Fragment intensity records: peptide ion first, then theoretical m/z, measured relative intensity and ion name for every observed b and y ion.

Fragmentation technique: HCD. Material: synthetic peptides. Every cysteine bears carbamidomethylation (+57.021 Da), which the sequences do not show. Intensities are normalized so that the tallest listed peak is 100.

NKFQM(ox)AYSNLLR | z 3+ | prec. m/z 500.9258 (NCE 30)
1) 175.119 | 26 = y1
2) 243.145 | 5 = b2
3) 259.640 | 5 = b4++
4) 288.203 | 12 = y2
5) 333.157 | 20 = b5++
6) 368.676 | 6 = b6++
7) 383.216 | 2 = y6++
8) 390.214 | 6 = b3
9) 401.287 | 9 = y3
10) 515.330 | 26 = y4
11) 518.272 | 14 = b4
12) 602.362 | 100 = y5
13) 665.308 | 7 = b5
14) 693.864 | 6 = y11++
15) 736.345 | 17 = b6
16) 765.425 | 43 = y6
17) 836.462 | 18 = y7

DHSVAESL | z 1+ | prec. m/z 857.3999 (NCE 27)
1) 219.134 | 6 = y2
2) 253.093 | 69 = b2
3) 340.125 | 73 = b3
4) 439.194 | 59 = b4
5) 510.231 | 76 = b5
6) 605.314 | 6 = y6
7) 639.273 | 100 = b6
8) 726.305 | 47 = b7
9) 742.373 | 9 = y7

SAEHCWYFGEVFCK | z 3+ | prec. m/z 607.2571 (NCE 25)
1) 147.113 | 4 = y1
2) 159.076 | 4 = b2
3) 277.144 | 2 = y4++
4) 307.143 | 13 = y2
5) 370.176 | 3 = y6++
6) 386.148 | 10 = b6++
7) 425.178 | 2 = b4
8) 443.710 | 16 = y7++
9) 454.212 | 26 = y3
10) 467.679 | 15 = b7++
11) 525.242 | 1 = y8++
12) 541.213 | 5 = b8++
13) 553.280 | 27 = y4
14) 569.724 | 3 = b9++
15) 585.209 | 5 = b5
16) 634.245 | 4 = b10++
17) 682.323 | 15 = y5
18) 739.344 | 100 = y6
19) 771.288 | 26 = b6
20) 831.347 | 3 = y12++
21) 886.413 | 57 = y7
22) 934.351 | 53 = b7
23) 1049.476 | 6 = y8
24) 1081.420 | 7 = b8
25) 1138.441 | 4 = b9
26) 1267.484 | 5 = b10

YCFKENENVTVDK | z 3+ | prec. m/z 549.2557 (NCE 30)
1) 147.113 | 40 = y1
2) 262.140 | 62 = y2
3) 324.101 | 53 = b2
4) 361.208 | 38 = y3
5) 462.256 | 89 = y4
6) 471.170 | 4 = b3
7) 486.200 | 4 = b7++
8) 543.221 | 13 = b8++
9) 561.324 | 31 = y5
10) 588.299 | 42 = y10++
11) 661.833 | 100 = y11++
12) 675.367 | 33 = y6
13) 728.307 | 7 = b5
14) 741.848 | 91 = y12++
15) 804.410 | 11 = y7
16) 918.453 | 16 = y8
17) 971.393 | 7 = b7
18) 1047.495 | 31 = y9
19) 1085.436 | 4 = b8
20) 1175.590 | 4 = y10

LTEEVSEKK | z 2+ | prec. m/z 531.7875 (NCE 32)
1) 147.113 | 10 = y1
2) 215.139 | 33 = b2
3) 275.208 | 24 = y2
4) 404.250 | 4 = y3
5) 424.722 | 12 = y7++
6) 473.224 | 7 = b4
7) 475.245 | 37 = y8++
8) 491.282 | 35 = y4
9) 590.351 | 24 = y5
10) 719.393 | 43 = y6
11) 848.436 | 100 = y7
12) 949.484 | 69 = y8

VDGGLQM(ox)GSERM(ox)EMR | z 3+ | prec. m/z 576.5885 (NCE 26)
1) 175.119 | 1 = y1
2) 215.103 | 23 = b2
3) 272.124 | 2 = b3
4) 306.159 | 4 = y2
5) 329.146 | 1 = b4
6) 442.230 | 1 = b5
7) 506.221 | 7 = y8++
8) 579.739 | 14 = y9++
9) 643.768 | 36 = y10++
10) 700.310 | 9 = y11++
11) 728.821 | 10 = y12++
12) 757.331 | 100 = y13++
13) 774.345 | 3 = b8
14) 814.845 | 89 = y14++

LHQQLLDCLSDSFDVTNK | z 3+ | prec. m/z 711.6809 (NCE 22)
1) 147.113 | 4 = y1
2) 251.150 | 5 = b2
3) 261.156 | 11 = y2
4) 310.679 | 2 = b5++
5) 362.203 | 26 = y3
6) 367.221 | 5 = b6++
7) 379.209 | 2 = b3
8) 405.703 | 1 = y7++
9) 424.735 | 10 = b7++
10) 461.272 | 9 = y4
11) 463.217 | 2 = y8++
12) 504.750 | 34 = b8++
13) 506.733 | 9 = y9++
14) 507.267 | 10 = b4
15) 561.292 | 19 = b9++
16) 563.275 | 7 = y10++
17) 576.299 | 21 = y5
18) 604.808 | 21 = b10++
19) 620.352 | 23 = b5
20) 643.290 | 11 = y11++
21) 662.322 | 13 = b11++
22) 700.804 | 6 = y12++
23) 705.838 | 14 = b12++
24) 723.367 | 26 = y6
25) 733.436 | 26 = b6
26) 757.346 | 4 = y13++
27) 779.372 | 1 = b13++
28) 810.399 | 32 = y7
29) 813.888 | 2 = y14++
30) 836.885 | 10 = b14++
31) 848.462 | 21 = b7
32) 877.917 | 3 = y15++
33) 886.420 | 6 = b15++
34) 925.426 | 49 = y8
35) 936.943 | 4 = b16++
36) 1008.493 | 31 = b8
37) 1010.476 | 4 = y17++
38) 1012.458 | 100 = y9
39) 1121.577 | 11 = b9
40) 1125.542 | 14 = y10
41) 1208.609 | 2 = b10
42) 1285.573 | 3 = y11
43) 1400.600 | 5 = y12

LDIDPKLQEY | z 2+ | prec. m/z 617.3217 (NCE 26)
1) 182.081 | 39 = y1
2) 229.118 | 78 = b2
3) 311.124 | 7 = y2
4) 342.202 | 10 = b3
5) 389.211 | 10 = y6++
6) 439.182 | 1 = y3
7) 457.229 | 30 = b4
8) 462.263 | 3 = b8++
9) 503.266 | 7 = y8++
10) 526.785 | 16 = b9++
11) 552.266 | 2 = y4
12) 554.282 | 2 = b5
13) 560.780 | 3 = y9++
14) 680.361 | 4 = y5
15) 682.377 | 3 = b6
16) 777.414 | 100 = y6
17) 795.461 | 6 = b7
18) 892.441 | 29 = y7
19) 923.520 | 18 = b8
20) 1005.525 | 21 = y8
21) 1052.562 | 17 = b9
22) 1120.552 | 18 = y9

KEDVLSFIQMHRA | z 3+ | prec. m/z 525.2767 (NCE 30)
1) 192.111 | 3 = y3++
2) 246.156 | 9 = y2
3) 257.631 | 6 = y4++
4) 258.145 | 3 = b2
5) 321.661 | 8 = y5++
6) 336.682 | 4 = b6++
7) 373.172 | 4 = b3
8) 378.203 | 16 = y6++
9) 383.215 | 27 = y3
10) 451.737 | 5 = y7++
11) 466.758 | 4 = b8++
12) 472.240 | 8 = b4
13) 495.253 | 9 = y8++
14) 514.255 | 68 = y4
15) 530.787 | 2 = b9++
16) 551.795 | 8 = y9++
17) 585.324 | 9 = b5
18) 601.329 | 5 = y10++
19) 642.314 | 100 = y5
20) 658.843 | 12 = y11++
21) 664.837 | 2 = b11++
22) 672.356 | 21 = b6
23) 723.364 | 18 = y12++
24) 755.398 | 22 = y6
25) 819.425 | 51 = b7
26) 902.466 | 9 = y7
27) 932.509 | 10 = b8
28) 989.499 | 11 = y8
29) 1060.567 | 4 = b9
30) 1102.583 | 2 = y9

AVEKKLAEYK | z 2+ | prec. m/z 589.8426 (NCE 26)
1) 147.113 | 27 = y1
2) 171.113 | 36 = b2
3) 300.155 | 11 = b3
4) 310.176 | 100 = y2
5) 428.250 | 3 = b4
6) 435.258 | 3 = b8++
7) 439.219 | 8 = y3
8) 440.269 | 20 = y7++
9) 504.790 | 62 = y8++
10) 510.256 | 18 = y4
11) 516.790 | 9 = b9++
12) 554.324 | 23 = y9++
13) 556.345 | 15 = b5
14) 623.340 | 27 = y5
15) 669.429 | 15 = b6
16) 740.466 | 9 = b7
17) 751.435 | 46 = y6
18) 869.509 | 86 = b8
19) 879.530 | 38 = y7
20) 1008.572 | 56 = y8
21) 1032.572 | 30 = b9

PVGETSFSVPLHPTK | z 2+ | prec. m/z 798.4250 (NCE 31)
1) 147.113 | 14 = y1
2) 197.128 | 43 = b2
3) 248.160 | 10 = y2
4) 254.150 | 21 = b3
5) 345.213 | 84 = y3
6) 383.193 | 40 = b4
7) 482.272 | 17 = y4
8) 484.240 | 14 = b5
9) 571.272 | 6 = b6
10) 607.332 | 2 = y11++
11) 626.322 | 3 = b12++
12) 692.409 | 100 = y6
13) 718.341 | 5 = b7
14) 749.899 | 6 = y14++
15) 791.477 | 16 = y7
16) 805.373 | 6 = b8
17) 878.509 | 31 = y8
18) 904.441 | 8 = b9
19) 1001.494 | 2 = b10
20) 1025.578 | 23 = y9
21) 1112.610 | 29 = y10
22) 1114.578 | 5 = b11
23) 1213.658 | 35 = y11
24) 1251.637 | 24 = b12
25) 1342.700 | 7 = y12
26) 1399.722 | 44 = y13
27) 1498.790 | 5 = y14

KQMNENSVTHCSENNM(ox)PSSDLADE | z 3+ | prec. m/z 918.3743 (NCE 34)
1) 148.060 | 75 = y1
2) 257.161 | 9 = b2
3) 263.087 | 100 = y2
4) 316.147 | 14 = b5++
5) 334.124 | 21 = y3
6) 388.201 | 9 = b3
7) 416.685 | 3 = b7++
8) 447.209 | 7 = y4
9) 466.219 | 1 = b8++
10) 516.743 | 2 = b9++
11) 562.235 | 2 = y5
12) 585.272 | 4 = b10++
13) 631.287 | 9 = b5
14) 649.268 | 2 = y6
15) 665.287 | 8 = b11++
16) 708.803 | 8 = b12++
17) 745.330 | 7 = b6
18) 773.325 | 14 = b13++
19) 830.346 | 27 = b14++
20) 832.362 | 5 = b7
21) 833.352 | 39 = y8
22) 887.368 | 54 = b15++
23) 911.846 | 5 = y16++
24) 931.430 | 11 = b8
25) 960.885 | 51 = b16++
26) 961.381 | 46 = y17++
27) 980.388 | 2 = y9
28) 1032.478 | 10 = b9
29) 1153.957 | 11 = b20++
30) 1169.537 | 7 = b10
31) 1329.567 | 3 = b11

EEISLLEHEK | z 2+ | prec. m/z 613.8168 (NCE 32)
1) 147.113 | 19 = y1
2) 259.092 | 85 = b2
3) 276.155 | 10 = y2
4) 372.177 | 7 = b3
5) 384.716 | 3 = y6++
6) 413.214 | 40 = y3
7) 428.232 | 12 = y7++
8) 459.209 | 2 = b4
9) 484.774 | 10 = y8++
10) 542.257 | 31 = y4
11) 549.295 | 3 = y9++
12) 572.293 | 2 = b5
13) 655.341 | 59 = y5
14) 768.425 | 37 = y6
15) 855.457 | 100 = y7
16) 968.541 | 37 = y8
17) 1097.584 | 3 = y9